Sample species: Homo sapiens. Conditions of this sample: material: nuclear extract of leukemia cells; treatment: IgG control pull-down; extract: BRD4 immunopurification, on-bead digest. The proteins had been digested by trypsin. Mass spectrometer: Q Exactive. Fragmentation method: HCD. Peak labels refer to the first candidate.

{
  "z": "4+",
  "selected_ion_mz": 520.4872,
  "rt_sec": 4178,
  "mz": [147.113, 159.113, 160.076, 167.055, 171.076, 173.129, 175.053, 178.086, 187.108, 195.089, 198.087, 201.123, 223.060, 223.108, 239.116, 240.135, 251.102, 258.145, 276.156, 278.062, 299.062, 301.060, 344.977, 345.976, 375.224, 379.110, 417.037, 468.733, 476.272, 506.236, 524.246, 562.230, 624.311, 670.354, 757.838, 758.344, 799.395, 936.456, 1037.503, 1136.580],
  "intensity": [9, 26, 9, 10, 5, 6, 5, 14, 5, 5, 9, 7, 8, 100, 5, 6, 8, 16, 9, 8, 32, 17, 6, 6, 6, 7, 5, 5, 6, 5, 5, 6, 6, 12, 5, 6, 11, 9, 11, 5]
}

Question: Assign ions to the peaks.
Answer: a(2) at 223.108 | internal SV-CO at 159.113 | y(2)-H2O at 258.145 | y(6) at 670.354 | y(7) at 799.395 | y(9) at 1037.503 | y(8) at 936.456 | y(1) at 147.113 | y(2) at 276.156 | b(2) at 251.102 | internal C(mmts)Q at 278.062 | internal TC(mmts)Q at 379.110 | internal VT at 201.123 | internal VT-CO at 173.129 | y(4) at 476.272 | y(11)-NH3++ at 624.311 | y(3) at 375.224 | y(13)++ isotope at 758.344 | y(8)++ at 468.733 | internal TH at 239.116 | internal SV at 187.108 | y(13)++ at 757.838 | y(10) at 1136.580 | internal GH at 195.089

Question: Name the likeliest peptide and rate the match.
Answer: SYQSVTC(mmts)QVTHEGHTVEK
Certainty: very strong

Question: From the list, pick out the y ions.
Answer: y1, y2, y3, y4, y6, y7, y8, y9, y10 and y13.

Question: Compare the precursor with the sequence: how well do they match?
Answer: The computed m/z is 520.4872; the error is therefore 0.0 ppm.

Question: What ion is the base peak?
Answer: m/z 223.108 is assigned as a(2), that is, the first 2 residues (SY), charge 1+, minus CO.

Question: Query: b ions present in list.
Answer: b2.